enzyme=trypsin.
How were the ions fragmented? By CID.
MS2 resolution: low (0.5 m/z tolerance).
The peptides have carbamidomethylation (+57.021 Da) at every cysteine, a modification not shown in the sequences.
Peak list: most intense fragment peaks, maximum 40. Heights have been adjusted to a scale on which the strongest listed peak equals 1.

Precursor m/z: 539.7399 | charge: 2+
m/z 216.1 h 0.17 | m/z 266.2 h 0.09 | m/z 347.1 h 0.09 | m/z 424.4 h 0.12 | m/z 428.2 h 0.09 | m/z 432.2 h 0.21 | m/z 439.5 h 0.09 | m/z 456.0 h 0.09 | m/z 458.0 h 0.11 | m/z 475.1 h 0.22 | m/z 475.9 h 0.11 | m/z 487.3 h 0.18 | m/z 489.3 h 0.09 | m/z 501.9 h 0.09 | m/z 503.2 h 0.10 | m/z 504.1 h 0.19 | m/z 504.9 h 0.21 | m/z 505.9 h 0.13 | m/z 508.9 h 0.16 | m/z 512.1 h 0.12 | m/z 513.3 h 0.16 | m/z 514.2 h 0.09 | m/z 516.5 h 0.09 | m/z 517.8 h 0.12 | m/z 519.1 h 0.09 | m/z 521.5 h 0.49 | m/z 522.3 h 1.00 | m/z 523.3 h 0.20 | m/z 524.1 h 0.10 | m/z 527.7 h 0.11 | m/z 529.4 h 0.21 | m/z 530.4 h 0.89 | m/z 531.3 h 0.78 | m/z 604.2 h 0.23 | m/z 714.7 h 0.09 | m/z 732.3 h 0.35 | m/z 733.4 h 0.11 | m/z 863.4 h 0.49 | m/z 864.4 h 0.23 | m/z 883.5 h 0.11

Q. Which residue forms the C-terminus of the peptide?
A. It is arginine (R).

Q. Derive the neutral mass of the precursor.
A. The calculation (m/z − 1.00728) × 2 returns 1077.465 Da.

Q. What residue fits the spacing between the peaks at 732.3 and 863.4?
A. Difference 131.1, in line with methionine (M) (residue mass 131.0).

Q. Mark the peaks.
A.
mz,ion
732.3,y5
863.4,y6 +M
432.2,y6++
489.3,y7++ +N
216.1,b2 +TN
347.1,b3 +M
475.1,b4 or y3
604.2,y4 or b5
530.4,precursor-H2O++
733.4,y5 isotope
864.4,y6 isotope

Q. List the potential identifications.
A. TNMQENWR (0.99)

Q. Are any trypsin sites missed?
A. No missed cleavages.

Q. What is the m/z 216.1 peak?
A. m/z 216.1: b2, the first 2 residues (TN), charge 1+.

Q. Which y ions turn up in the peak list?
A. y5, y6 and y7.

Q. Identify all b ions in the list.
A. b2 and b3.